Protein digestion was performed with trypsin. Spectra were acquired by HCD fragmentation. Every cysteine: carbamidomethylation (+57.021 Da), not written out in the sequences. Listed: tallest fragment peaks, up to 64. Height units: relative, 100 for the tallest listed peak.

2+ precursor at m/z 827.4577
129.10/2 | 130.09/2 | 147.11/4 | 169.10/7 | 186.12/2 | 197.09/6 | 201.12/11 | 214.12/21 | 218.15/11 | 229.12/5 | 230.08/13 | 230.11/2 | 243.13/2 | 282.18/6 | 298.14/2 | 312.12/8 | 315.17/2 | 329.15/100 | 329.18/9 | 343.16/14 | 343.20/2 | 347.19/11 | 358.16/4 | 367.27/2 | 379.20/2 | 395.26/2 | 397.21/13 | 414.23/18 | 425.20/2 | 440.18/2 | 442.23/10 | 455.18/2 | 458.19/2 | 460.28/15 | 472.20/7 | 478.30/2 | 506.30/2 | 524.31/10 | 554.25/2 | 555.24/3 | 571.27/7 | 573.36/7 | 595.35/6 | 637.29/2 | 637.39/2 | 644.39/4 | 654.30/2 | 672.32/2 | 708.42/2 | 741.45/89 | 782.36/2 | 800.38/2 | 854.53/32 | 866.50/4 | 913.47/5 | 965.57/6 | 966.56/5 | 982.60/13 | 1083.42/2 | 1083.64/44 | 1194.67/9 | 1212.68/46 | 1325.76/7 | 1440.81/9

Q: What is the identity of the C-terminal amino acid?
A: Residue: lysine (K).

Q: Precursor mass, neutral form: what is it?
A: It is 1652.901 Da, since (m/z − 1.00728) × 2 gives that value.

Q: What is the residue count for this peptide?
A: 15 amino acid residues.

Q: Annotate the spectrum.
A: 147.11 y1; 218.15 y2; 347.19 y3; 460.28 y4; 573.36 y5; 644.39 y6; 741.45 y7; 854.53 y8; 982.60 y9; 1083.64 y10; 1212.68 y11; 1325.76 y12; 1440.81 y13; 214.12 b2; 329.15 b3; 442.23 b4; 571.27 b5; 672.32 b6; 800.38 b7; 913.47 b8; 129.10 y1-H2O; 130.09 y1-NH3; 201.12 y2-NH3; 329.18 y3-H2O; 965.57 y9-NH3; 1194.67 y11-H2O; 197.09 b2-NH3; 312.12 b3-NH3; 425.20 b4-NH3; 554.25 b5-NH3; 654.30 b6-H2O; 782.36 b7-H2O; 186.12 a2; 414.23 a4; 169.10 int PA; 229.12 int DI; 230.08 int ND; 230.11 int TQ; 243.13 int IE; 282.18 int LPA; 343.16 int NDI; 343.20 int TQL; 358.16 int DIE; 395.26 int LPAL; 472.20 int NDIE; 524.31 int PALLE; 595.35 int PALLEA

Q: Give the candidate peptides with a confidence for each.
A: VNDIETQLPALLEAK, 99%

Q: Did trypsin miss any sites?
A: Missed cleavages: none.

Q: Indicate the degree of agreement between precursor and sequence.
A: The calculated value is m/z 827.4565, and the resulting error is +1.4 ppm.